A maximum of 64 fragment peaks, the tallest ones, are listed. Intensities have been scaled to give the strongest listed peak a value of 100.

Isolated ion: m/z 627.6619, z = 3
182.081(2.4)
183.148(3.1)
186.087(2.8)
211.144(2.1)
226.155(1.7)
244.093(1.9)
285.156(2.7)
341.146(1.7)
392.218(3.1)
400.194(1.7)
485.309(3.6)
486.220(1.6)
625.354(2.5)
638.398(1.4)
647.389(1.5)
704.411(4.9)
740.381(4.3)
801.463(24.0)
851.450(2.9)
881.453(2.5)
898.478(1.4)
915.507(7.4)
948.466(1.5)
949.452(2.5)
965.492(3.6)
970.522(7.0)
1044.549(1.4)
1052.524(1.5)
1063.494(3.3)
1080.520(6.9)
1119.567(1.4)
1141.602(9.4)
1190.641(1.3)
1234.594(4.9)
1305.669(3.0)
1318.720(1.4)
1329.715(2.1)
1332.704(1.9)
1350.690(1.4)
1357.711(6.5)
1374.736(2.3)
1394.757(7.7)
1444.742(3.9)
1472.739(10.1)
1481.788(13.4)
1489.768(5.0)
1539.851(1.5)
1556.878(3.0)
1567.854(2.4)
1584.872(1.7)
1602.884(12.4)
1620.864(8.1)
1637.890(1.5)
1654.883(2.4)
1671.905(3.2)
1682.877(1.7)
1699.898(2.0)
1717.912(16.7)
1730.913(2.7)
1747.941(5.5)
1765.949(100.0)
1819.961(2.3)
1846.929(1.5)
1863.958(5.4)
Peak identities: y1 at 182.08, y3 at 392.22, y5 at 647.39, y6 at 704.41, y7 at 801.46, y8 at 915.51, y9 at 1044.55, y10 at 1141.60, y12 at 1394.76, y13 at 1481.79, y14 at 1637.89, y15 at 1765.95, b2 at 244.09, b3 at 400.19, b6 at 740.38, b9 at 1080.52, b11 at 1234.59, b13 at 1489.77, b15 at 1699.90, y8-NH3 at 898.48, y14-NH3 at 1620.86, y15-H2O at 1747.94, b8-H2O at 948.47, b8-NH3 at 949.45, b9-NH3 at 1063.49, b13-NH3 at 1472.74, b15-NH3 at 1682.88, a9 at 1052.52, a15 at 1671.91, int PL-CO at 183.15, int PL at 211.14, int PEN at 341.15
Hits:
  DQRSPRPENPGVRPLY (prob. 99%)
Molecular formula: C81H129N27O25 | Cleavages seen: 12 of 15 | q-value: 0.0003 | From protein: Hydroxyacid-oxoacid transhydrogenase, mitochondrial (hphd-1, Q9U2M4) | Location: 254-269 | Species: Caenorhabditis elegans | Observed mass: 1879.964 Da | Residues the ladder does not order: P5-R6, V12-R13, P14-L15

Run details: Sample: Caenorhabditis elegans. Sample conditions: strain: syp-4::ha(ie29); gfp::cosa-1(meIs8); genotype: HA-tagged SYP-4, GFP-tagged COSA-1; material: meiotic nuclei from germline; time: young adult (48 hours after L1); medium: peptone-enriched nematode growth medium with E. coli OP50; treatment: bait: anti-HA antibody (SYP-4::HA); extract: anti-HA immunoprecipitation, in-gel digestion. Digestion was done with chymotrypsin.